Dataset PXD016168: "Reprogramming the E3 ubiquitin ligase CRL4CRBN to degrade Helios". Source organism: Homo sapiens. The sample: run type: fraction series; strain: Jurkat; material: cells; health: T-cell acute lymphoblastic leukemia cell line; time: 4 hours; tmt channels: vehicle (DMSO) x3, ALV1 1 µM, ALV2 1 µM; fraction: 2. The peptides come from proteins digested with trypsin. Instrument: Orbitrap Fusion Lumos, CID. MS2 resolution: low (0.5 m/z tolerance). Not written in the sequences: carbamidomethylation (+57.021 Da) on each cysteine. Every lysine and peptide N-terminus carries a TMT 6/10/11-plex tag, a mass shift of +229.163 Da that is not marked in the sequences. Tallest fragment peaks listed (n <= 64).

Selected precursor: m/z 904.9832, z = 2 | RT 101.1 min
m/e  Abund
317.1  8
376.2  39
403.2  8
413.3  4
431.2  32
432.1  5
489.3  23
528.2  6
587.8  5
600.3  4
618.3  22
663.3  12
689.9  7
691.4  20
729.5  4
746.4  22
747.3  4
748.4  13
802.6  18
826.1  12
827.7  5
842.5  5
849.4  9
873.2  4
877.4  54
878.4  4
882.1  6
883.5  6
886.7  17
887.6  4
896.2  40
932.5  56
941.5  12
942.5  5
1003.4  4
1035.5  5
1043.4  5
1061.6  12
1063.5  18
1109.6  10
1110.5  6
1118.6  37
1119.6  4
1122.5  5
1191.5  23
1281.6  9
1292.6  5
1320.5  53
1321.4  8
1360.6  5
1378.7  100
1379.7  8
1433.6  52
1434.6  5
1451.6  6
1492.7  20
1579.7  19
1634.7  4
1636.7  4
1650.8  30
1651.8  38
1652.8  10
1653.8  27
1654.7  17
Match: SNPYGEWQEIK (0.99)
Monoisotopic mass: 1807.9510 Da; Error: +0.4 ppm; Bonds covered: 10 of 10; Source protein: WW domain-binding protein 4 (WBP4, O75554); Species: Homo sapiens; Order not fixed by the main ion series: none
Annotated peaks: 317.1 = b1, 376.2 = y1, 403.2 = a2, 413.3 = b2-H2O, 431.2 = b2, 432.1 = b2 isotope, 489.3 = y2, 528.2 = b3, 600.3 = y3-H2O, 618.3 = y3, 663.3 = a4, 689.9 = y9(2+), 691.4 = b4, 729.5 = y4-NH3, 746.4 = y4, 747.3 = y4 isotope, 748.4 = b5, 849.4 = a6, 877.4 = b6, 878.4 = b6 isotope, 896.2 = prec-H2O(2+), 932.5 = y5, 1035.5 = a7, 1043.4 = y6-H2O, 1061.6 = y6, 1063.5 = b7, 1118.6 = y7, 1119.6 = y7 isotope, 1191.5 = b8, 1281.6 = y8, 1292.6 = a9, 1320.5 = b9, 1321.4 = b9 isotope, 1360.6 = y9-H2O, 1378.7 = y9, 1379.7 = y9 isotope, 1433.6 = b10, 1434.6 = b10 isotope, 1492.7 = y10